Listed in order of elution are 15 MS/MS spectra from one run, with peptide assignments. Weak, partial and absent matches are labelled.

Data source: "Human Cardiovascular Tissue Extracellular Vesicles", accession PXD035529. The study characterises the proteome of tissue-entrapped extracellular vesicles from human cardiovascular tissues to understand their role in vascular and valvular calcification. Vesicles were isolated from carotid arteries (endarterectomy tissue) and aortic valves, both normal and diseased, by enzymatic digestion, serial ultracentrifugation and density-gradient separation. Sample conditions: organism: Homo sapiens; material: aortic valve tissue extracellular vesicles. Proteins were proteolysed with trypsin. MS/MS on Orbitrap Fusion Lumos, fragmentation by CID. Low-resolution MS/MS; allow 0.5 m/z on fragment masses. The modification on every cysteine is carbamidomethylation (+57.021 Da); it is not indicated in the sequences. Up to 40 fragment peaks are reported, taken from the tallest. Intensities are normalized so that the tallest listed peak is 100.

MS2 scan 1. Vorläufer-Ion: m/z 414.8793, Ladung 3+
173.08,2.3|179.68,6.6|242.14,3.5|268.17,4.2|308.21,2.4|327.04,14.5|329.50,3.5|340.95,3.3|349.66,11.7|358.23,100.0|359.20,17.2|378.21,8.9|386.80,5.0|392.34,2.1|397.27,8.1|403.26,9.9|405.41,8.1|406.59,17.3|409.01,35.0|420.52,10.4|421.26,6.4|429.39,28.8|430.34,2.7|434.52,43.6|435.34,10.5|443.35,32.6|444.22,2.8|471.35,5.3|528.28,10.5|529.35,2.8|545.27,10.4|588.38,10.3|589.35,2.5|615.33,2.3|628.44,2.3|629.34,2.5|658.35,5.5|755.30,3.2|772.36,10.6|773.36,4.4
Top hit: GGVHYNSGIPNK
How sure: 0.90
Annotated peaks: {"179.68": "y3^2+", "308.21": "y6^2+", "349.66": "b7-NH3^2+ or b7-H2O^2+", "358.23": "y3", "359.20": "y3 iso1", "386.80": "b8^2+", "409.01": "precursor-H2O^3+", "434.52": "b9-H2O^2+", "443.35": "b9^2+", "471.35": "y4", "528.28": "y5", "529.35": "y5 iso1", "615.33": "y6", "628.44": "b6", "755.30": "b8-NH3", "772.36": "b8", "773.36": "b8 iso1"}

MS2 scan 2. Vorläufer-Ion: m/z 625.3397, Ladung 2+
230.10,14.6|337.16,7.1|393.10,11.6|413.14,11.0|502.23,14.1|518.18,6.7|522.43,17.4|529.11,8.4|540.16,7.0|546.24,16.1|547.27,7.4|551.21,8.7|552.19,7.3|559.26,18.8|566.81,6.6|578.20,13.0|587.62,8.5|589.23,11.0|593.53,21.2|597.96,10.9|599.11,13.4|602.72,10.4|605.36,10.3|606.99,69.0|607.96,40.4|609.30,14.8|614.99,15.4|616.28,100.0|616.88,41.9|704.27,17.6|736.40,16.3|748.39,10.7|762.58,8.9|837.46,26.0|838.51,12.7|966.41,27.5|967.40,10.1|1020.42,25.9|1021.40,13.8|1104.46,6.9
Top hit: IGIETLTEVM[+15.9949]K
How sure: 0.99
Annotated peaks: {"393.10": "y3", "413.14": "b4", "522.43": "y4", "540.16": "y9^2+", "605.36": "y5-H2O", "609.30": "b6-H2O", "616.28": "precursor-H2O^2+", "736.40": "y6", "837.46": "y7", "838.51": "y7 iso1", "966.41": "y8", "967.40": "y8 iso1"}

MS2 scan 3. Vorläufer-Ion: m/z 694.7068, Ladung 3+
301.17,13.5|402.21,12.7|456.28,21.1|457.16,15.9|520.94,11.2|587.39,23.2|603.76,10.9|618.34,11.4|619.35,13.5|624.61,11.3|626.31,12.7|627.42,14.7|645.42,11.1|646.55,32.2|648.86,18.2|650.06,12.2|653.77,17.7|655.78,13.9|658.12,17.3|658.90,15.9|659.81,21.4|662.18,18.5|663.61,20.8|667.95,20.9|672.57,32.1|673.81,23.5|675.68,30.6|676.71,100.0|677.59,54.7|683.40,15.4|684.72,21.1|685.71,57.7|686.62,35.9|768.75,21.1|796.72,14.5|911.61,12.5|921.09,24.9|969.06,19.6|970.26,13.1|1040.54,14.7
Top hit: LIGNASANAEVVNNCVPVLK
How sure: 0.60
Annotated peaks: {"456.28": "y4", "520.94": "b11^2+", "618.34": "b13-H2O^2+", "627.42": "b7 or b13^2+", "675.68": "b14-H2O^2+", "684.72": "b14^2+", "1040.54": "b11"}

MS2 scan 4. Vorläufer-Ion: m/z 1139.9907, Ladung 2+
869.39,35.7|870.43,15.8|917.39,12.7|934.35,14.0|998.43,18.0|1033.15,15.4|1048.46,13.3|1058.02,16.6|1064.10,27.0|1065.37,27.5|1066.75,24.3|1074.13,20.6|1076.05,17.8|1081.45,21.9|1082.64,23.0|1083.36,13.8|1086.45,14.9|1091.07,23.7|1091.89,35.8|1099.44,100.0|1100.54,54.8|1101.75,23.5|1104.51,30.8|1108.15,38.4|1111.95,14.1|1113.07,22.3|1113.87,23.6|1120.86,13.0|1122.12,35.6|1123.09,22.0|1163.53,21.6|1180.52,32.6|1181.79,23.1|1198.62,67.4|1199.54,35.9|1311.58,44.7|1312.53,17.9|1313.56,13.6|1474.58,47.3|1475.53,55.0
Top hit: NNSDQM[+15.9949]VYIVTEDTDDFTR
How sure: 0.90
Annotated peaks: {"869.39": "y7", "870.43": "y7 iso1", "998.43": "y8", "1081.45": "b9", "1099.44": "y9", "1100.54": "y9 iso1", "1163.53": "b10-NH3", "1180.52": "b10", "1198.62": "y10", "1199.54": "y10 iso1", "1311.58": "y11", "1312.53": "y11 iso1", "1474.58": "y12"}

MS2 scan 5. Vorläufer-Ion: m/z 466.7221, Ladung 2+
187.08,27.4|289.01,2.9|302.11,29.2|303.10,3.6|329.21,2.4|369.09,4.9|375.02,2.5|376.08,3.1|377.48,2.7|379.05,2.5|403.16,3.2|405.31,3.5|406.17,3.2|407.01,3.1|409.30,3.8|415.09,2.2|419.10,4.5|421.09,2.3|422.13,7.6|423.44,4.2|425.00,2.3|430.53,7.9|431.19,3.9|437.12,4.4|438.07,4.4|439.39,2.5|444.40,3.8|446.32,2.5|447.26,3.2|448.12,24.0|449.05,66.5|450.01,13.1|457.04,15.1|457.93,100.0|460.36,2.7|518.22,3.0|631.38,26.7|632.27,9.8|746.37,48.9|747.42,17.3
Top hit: no reliable match

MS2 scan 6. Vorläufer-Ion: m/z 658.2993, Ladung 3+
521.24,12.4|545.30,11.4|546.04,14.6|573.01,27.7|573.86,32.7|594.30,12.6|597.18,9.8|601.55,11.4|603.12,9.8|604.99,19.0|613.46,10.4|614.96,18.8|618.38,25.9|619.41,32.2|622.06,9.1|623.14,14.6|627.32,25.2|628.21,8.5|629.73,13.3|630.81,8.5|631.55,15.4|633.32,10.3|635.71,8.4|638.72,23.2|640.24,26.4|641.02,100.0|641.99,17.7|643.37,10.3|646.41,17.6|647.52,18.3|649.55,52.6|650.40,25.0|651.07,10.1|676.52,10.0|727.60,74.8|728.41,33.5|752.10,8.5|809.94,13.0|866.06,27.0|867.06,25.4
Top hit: ESPGVGGGSGDEASAATPPSSR
How sure: 0.60
Annotated peaks: {"594.30": "b14^2+", "629.73": "b15^2+"}

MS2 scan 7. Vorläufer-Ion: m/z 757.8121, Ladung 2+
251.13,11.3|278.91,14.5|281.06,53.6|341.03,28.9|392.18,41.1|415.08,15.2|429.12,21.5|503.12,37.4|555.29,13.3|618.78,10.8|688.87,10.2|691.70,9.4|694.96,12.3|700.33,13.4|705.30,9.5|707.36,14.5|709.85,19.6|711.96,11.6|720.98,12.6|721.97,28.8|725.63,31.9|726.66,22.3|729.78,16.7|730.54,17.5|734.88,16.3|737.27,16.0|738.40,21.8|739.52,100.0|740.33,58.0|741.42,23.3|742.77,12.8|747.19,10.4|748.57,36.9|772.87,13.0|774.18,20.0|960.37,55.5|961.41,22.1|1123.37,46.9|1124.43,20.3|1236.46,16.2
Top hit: DYLYWDYSM[+15.9949]DK
How sure: 0.99
Annotated peaks: {"251.13": "a2", "392.18": "b3", "555.29": "b4", "618.78": "y9^2+", "700.33": "y10^2+", "748.57": "precursor-H2O^2+", "774.18": "y6", "960.37": "y7", "961.41": "y7 iso1", "1123.37": "y8", "1124.43": "y8 iso1", "1236.46": "y9"}

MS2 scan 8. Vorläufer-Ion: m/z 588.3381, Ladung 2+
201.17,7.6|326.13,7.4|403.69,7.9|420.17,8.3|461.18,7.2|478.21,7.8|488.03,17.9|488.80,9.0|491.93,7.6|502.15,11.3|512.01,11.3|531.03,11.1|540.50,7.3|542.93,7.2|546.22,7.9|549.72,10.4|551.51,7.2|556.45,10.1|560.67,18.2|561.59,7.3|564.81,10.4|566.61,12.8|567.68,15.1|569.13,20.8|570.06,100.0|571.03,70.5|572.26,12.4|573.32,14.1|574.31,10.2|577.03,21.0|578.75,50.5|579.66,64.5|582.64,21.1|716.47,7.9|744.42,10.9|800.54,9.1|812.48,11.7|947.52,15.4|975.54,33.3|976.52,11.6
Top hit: SIYNLPIDIK
How sure: 0.90
Annotated peaks: {"201.17": "b2", "461.18": "b4-NH3", "478.21": "b4", "573.32": "b5-H2O", "579.66": "precursor-H2O^2+", "812.48": "y7", "975.54": "y8", "976.52": "y8 iso1"}

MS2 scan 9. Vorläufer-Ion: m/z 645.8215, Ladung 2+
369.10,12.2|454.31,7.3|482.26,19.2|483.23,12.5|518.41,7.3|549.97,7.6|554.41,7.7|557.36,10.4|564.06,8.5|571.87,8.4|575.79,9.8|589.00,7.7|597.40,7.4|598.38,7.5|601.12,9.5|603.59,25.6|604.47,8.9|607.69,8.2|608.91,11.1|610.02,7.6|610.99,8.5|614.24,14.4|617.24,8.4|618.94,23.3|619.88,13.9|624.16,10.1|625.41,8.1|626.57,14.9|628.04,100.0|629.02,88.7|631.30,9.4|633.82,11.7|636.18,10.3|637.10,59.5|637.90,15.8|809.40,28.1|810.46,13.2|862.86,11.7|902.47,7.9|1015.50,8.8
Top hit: [-17.0265]-QQEIYQELTR
How sure: 0.95
Annotated peaks: {"369.10": "b3", "454.31": "a4", "482.26": "b4", "518.41": "y4", "637.10": "precursor-H2O^2+", "809.40": "y6", "810.46": "y6 iso1", "902.47": "b7", "1015.50": "b8"}

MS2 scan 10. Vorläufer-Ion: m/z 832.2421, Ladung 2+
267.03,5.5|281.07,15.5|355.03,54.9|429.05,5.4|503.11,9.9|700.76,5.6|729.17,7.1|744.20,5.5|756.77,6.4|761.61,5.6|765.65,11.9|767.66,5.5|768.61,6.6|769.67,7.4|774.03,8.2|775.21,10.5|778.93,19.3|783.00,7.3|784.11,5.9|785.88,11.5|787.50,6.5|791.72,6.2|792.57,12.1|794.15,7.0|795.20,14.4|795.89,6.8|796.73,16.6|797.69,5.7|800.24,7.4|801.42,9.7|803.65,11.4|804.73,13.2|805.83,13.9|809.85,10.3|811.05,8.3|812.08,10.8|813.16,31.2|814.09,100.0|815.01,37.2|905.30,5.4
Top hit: unidentified

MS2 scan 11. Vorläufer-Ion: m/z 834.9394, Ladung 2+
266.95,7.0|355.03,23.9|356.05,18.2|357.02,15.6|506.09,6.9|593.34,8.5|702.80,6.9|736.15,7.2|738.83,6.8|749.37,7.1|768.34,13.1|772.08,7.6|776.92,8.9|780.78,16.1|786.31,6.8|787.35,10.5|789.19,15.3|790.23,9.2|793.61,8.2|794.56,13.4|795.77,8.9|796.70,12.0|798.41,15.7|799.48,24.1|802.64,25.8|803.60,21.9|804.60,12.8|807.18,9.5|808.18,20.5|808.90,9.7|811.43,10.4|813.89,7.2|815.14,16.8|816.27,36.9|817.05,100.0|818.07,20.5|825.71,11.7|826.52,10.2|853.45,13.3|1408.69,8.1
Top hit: LM[+15.9949]NTNLIFIMVESK
How sure: 0.60
Annotated peaks: {"593.34": "y5", "798.41": "b7-H2O", "799.48": "b7-NH3", "816.27": "b7", "825.71": "precursor-H2O^2+", "853.45": "y7", "1408.69": "y12"}

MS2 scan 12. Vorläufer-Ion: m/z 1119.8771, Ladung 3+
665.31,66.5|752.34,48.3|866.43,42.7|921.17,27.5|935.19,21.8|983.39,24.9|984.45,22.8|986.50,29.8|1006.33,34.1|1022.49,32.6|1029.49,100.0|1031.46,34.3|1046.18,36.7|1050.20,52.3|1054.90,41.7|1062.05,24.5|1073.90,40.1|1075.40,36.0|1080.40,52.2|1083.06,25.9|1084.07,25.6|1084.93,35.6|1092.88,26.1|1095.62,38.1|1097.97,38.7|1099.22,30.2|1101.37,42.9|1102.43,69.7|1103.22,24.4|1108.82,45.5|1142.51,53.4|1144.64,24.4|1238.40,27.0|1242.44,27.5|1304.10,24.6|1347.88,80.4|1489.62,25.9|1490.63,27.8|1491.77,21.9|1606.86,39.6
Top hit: VYGIDKPLEEGNPDDILTM[+15.9949]VIYNSPEEYK
How sure: 0.90
Annotated peaks: {"665.31": "y5", "752.34": "y6", "866.43": "y7", "935.19": "b17^2+", "1029.49": "y8", "1108.82": "b20^2+", "1142.51": "y9", "1144.64": "b10", "1304.10": "b23^2+", "1489.62": "y12", "1490.63": "y12 iso1"}

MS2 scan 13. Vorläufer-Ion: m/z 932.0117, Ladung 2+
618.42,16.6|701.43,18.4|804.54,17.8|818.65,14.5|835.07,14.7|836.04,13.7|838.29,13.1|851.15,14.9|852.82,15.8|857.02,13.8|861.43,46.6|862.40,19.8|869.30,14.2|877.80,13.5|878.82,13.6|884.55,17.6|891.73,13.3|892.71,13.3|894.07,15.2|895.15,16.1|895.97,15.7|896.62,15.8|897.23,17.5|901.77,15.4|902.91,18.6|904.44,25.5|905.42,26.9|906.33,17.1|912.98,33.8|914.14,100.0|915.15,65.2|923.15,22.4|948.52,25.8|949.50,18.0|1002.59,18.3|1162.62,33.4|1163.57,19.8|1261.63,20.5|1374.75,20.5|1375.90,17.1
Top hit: DM[+15.9949]LILVDVSGSVSGLTLK
How sure: 0.90
Annotated peaks: {"618.42": "y6", "701.43": "b6", "804.54": "y8", "861.43": "y9", "862.40": "y9 iso1", "923.15": "precursor-H2O^2+", "948.52": "y10", "949.50": "y10 iso1", "1002.59": "b9", "1162.62": "y12", "1163.57": "y12 iso1", "1261.63": "y13", "1374.75": "y14", "1375.90": "y14 iso1"}

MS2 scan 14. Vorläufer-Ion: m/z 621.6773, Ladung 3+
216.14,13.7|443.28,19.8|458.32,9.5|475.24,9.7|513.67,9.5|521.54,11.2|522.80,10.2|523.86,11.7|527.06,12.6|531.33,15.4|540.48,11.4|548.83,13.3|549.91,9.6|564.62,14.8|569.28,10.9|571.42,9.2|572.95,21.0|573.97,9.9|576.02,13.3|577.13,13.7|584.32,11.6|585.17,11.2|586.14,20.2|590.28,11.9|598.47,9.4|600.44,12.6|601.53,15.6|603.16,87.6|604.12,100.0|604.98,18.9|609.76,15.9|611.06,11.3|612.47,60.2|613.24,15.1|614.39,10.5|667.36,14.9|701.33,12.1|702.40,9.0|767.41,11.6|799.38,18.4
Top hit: DM[+15.9949]LILVDVSGSVSGLTLK
How sure: 0.60
Annotated peaks: {"531.33": "y5", "584.32": "b5-H2O", "701.33": "b6"}

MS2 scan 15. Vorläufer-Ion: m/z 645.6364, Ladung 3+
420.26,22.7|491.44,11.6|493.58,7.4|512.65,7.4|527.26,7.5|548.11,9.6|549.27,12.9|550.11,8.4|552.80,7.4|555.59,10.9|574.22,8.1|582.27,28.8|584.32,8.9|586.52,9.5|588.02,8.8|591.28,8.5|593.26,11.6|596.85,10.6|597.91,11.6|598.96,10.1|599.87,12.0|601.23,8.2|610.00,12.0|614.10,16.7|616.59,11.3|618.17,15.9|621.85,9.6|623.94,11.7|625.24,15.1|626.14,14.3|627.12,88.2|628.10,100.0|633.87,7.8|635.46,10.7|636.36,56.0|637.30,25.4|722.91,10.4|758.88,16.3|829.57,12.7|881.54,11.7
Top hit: LTWFDEGTAEFFAGSTR
How sure: 0.90
Annotated peaks: {"420.26": "y4", "491.44": "y5", "493.58": "y9^2+", "636.36": "y12^2+", "722.91": "b12^2+"}